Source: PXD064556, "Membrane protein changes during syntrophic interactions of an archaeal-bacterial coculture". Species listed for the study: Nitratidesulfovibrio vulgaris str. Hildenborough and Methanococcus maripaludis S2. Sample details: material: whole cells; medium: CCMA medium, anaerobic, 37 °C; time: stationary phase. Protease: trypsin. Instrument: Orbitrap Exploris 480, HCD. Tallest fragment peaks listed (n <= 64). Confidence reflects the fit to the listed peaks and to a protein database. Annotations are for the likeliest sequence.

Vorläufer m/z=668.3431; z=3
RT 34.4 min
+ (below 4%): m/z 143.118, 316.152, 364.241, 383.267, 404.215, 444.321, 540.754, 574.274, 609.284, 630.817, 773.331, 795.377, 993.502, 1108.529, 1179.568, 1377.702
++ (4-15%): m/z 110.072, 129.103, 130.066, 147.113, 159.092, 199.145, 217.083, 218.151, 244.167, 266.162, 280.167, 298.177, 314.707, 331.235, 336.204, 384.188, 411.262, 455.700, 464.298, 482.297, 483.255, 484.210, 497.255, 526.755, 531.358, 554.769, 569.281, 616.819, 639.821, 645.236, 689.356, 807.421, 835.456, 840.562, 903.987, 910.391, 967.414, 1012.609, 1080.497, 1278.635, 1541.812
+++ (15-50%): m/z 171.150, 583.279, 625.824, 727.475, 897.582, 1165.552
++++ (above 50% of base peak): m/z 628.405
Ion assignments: y1 +K 147.113, y2 +P 244.167, b2 +TD 217.083, b3 +V 316.152, y1-H2O 129.103, imm. H 110.072
Assignment: TDVVSFLGAGFYDHHIPK
Estimated confidence: low
Neutral mass: 2002.007 Da
Probably mixed in: VVHKPMDWDGIVPSLLAK (3+), giving b2 199.145, y2 218.151, y3 331.235, b3 336.204, y4 444.321, b4 464.298, y6 628.405, y7 727.475, b7 807.421, y9 897.582, b8 993.502, y10 1012.609, b9 1108.529, b10 1165.552, b11 1278.635, b12 1377.702, y14 1541.812